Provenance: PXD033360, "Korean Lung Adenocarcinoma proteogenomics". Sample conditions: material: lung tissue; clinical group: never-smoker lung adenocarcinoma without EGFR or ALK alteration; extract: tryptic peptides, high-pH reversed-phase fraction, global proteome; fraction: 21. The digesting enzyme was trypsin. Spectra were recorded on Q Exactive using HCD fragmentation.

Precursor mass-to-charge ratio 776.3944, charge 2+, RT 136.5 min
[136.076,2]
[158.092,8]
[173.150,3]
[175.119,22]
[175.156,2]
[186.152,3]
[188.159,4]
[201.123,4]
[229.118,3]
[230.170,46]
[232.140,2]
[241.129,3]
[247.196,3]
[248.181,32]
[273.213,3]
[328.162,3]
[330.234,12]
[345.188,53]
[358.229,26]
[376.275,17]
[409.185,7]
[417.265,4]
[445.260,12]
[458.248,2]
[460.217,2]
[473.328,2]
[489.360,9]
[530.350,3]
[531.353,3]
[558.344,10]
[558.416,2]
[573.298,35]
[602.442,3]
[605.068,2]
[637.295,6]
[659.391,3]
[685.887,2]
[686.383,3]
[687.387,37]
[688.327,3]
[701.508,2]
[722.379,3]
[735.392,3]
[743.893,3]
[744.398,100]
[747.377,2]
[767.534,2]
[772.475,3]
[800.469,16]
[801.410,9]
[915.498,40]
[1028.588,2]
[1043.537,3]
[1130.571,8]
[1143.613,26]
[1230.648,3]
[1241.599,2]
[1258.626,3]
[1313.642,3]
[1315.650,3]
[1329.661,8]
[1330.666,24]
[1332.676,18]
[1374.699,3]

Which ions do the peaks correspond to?
175.119 (y1); 409.185 (y3); 637.295 (y5); 358.229 (b1); 445.260 (b2); 558.344 (b3); 687.387 (b4); 800.469 (b5); 915.498 (b6); 1028.588 (b7); 1143.613 (b8); 1230.648 (b9); 158.092 (y1-17); 345.188 (y3-64); 460.217 (y4-64); 573.298 (y5-64); 688.327 (y6-64); 801.410 (y7-64); 1043.537 (y9-64); 1130.571 (y10-64); 330.234 (a1); 417.265 (a2); 530.350 (a3); 659.391 (a4); 772.475 (a5); 744.398 (prec-64^2); 230.170 (cleaved tag)

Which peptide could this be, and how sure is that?
- [+229.1629]-QSLEIDLDSM[+15.9949]R 99%